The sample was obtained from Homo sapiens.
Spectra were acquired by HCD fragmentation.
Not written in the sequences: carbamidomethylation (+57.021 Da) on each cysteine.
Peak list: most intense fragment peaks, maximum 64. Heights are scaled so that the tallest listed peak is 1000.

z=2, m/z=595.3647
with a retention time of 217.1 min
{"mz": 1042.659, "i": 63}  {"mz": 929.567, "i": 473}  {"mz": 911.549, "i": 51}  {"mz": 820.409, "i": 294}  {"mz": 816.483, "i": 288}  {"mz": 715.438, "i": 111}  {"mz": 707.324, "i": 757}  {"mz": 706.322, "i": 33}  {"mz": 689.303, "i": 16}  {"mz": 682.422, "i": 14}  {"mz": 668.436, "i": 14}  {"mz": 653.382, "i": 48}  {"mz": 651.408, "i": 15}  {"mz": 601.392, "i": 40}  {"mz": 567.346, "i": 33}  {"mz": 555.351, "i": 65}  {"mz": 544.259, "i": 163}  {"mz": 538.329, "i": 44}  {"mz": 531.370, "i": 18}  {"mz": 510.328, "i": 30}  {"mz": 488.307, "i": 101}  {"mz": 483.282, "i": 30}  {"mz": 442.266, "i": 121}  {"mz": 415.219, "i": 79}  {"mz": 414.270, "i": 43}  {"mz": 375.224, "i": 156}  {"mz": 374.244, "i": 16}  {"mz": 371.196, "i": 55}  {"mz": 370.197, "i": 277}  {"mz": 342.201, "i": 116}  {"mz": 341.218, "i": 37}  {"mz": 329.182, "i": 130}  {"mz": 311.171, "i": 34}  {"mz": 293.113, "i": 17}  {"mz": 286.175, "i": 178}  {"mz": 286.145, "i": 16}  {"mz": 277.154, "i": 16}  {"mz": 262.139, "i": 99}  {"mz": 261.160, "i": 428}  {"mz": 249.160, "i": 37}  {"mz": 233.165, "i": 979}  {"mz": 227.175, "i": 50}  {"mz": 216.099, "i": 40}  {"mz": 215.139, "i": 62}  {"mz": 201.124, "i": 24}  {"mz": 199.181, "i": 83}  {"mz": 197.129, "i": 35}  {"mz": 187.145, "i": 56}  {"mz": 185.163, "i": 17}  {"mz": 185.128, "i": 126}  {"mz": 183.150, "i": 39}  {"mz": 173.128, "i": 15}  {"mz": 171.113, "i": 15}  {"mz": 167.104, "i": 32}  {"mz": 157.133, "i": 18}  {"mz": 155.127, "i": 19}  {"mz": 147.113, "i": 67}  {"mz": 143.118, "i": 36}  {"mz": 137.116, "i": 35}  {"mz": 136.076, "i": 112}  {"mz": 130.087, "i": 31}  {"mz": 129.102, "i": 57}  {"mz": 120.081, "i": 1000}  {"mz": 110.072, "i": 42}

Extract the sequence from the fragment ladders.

Precursor record: m/z 595.3647 | charge 2+ | neutral mass 1188.715 Da.

Stepping through the y ions from the C-terminus, beginning from water plus a proton (19.018):
y1 147.113: +128.095 = K
y2 262.139: +115.026 = D
y3 375.224: +113.085 = L/I
y4 488.307: +113.083 = L/I
y5 601.392: +113.085 = L/I
y6 715.438: +114.046 = N
y7 816.483: +101.045 = T
y8 929.567: +113.084 = L/I
y9 1042.659: +113.092 = L/I
Subtract the last y ion from the whole peptide (MH+): 147.06 = F

b ions, from the N-terminus, starting at a proton (1.007):
b2 261.160: +260.153 = maybe F + L/I; order not shown
b3 374.244: +113.084 = L/I

Sequence matched: FLLTNLLLDK (theoretical mass 1188.712 Da). These steps cannot tell L from I.

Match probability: 0.99
Fragment assignments: immonium F at 120.081 | a2 at 233.165 | y8 at 929.567 | b2 at 261.160 | y7 at 816.483 | y3 at 375.224 | internal LTN at 329.182 | internal LLTN at 442.266 | internal LLD at 342.201 | y6 at 715.438 | y4 at 488.307 | y2 at 262.139 | internal LL-CO at 199.181 | y1 at 147.113 | y9 at 1042.659 | internal LT at 215.139 | y1-H2O at 129.102 | internal LT-CO at 187.145 | internal LL at 227.175 | y5 at 601.392 | internal TN at 216.099 | internal NLL at 341.218 | internal LT-H2O at 197.129 | internal LTN-H2O at 311.171 | y1-NH3 at 130.087 | b3 at 374.244